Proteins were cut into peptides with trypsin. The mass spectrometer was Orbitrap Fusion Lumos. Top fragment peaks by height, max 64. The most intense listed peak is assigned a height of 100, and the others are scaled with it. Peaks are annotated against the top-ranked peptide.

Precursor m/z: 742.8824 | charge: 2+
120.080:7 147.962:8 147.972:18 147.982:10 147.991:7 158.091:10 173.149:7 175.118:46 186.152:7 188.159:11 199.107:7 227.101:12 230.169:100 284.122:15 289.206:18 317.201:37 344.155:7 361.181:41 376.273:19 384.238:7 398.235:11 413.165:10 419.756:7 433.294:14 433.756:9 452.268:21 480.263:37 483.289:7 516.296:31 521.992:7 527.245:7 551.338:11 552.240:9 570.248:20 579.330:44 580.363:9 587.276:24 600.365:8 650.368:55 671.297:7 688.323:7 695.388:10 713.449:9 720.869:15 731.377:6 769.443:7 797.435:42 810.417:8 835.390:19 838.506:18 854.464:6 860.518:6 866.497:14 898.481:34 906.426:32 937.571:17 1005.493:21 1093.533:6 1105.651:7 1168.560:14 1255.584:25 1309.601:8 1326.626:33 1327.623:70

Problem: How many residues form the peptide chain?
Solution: The peptide is 11 residues long.

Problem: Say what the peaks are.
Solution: 175.118 -> y1 +R; 361.181 -> y3 +GE; 587.276 -> y5 +PE; 688.323 -> y6 +T; 835.390 -> y7 +F; 906.426 -> y8 +A; 1005.493 -> y9 +V; 1168.560 -> y10 +Y; 317.201 -> b1 +(tmt)-S; 480.263 -> b2 +Y; 579.330 -> b3 +V; 650.368 -> b4 +A; 797.435 -> b5 +F; 898.481 -> b6 +T; 158.091 -> y1-NH3; 344.155 -> y3-NH3; 570.248 -> y5-NH3; 671.297 -> y6-NH3; 289.206 -> a1; 452.268 -> a2; 551.338 -> a3; 769.443 -> a5; 199.107 -> internal TP; 227.101 -> internal PE; 284.122 -> internal PEG; 413.165 -> internal PEGE; 120.080 -> imm F; 230.169 -> whole tag

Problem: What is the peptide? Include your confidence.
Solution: (tmt)-SYVAFTPEGER
Confidence: very high, 99%

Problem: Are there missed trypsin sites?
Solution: None were missed.

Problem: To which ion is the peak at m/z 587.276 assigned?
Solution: It is y5 at m/z 587.276: the last 5 residues (PEGER), charge 1+.

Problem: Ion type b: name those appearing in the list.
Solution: b1, b2, b3, b4, b5 and b6.